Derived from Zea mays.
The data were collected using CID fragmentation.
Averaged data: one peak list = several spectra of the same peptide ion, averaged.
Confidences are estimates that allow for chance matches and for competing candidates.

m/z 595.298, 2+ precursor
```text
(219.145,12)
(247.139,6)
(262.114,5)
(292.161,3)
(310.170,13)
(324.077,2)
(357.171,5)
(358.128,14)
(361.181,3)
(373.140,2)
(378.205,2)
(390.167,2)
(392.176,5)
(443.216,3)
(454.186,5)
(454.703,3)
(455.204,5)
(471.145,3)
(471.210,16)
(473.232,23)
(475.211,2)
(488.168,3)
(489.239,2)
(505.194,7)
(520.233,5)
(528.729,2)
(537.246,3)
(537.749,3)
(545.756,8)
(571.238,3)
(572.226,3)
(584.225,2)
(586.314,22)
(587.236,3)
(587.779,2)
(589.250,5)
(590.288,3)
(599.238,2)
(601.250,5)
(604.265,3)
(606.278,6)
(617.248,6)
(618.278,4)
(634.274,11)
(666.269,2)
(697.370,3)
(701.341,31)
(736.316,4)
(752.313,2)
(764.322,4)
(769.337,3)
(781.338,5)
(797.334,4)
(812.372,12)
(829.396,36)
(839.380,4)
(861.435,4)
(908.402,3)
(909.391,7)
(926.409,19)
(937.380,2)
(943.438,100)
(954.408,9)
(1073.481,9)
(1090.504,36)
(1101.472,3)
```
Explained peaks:
310.170 → y2
473.232 → y3
586.314 → y4
701.341 → y5
829.396 → y6
943.438 → y7
1090.504 → y8
545.756 → y8 2+
247.139 → b2
361.181 → b3
489.239 → b4
604.265 → b5
292.161 → y2-H2O
812.372 → y6-NH3
926.409 → y7-NH3
1073.481 → y8-NH3
537.246 → y8-NH3 2+
587.236 → b5-NH3
219.145 → a2
262.114 → int. FN
357.171 → int. QDL
358.128 → int. NQD
390.167 → int. FNQ
392.176 → int. DLY
471.210 → int. NQDL
505.194 → int. FNQD
520.233 → int. QDLY
537.749 → y8-NH3 2+ iso1
Hits:
* VFNQDLYYK [99%]
Monoisotopic mass: 1188.5815 Da | Explained intensity: 74% | Order not shown by the fragments: Y8-K9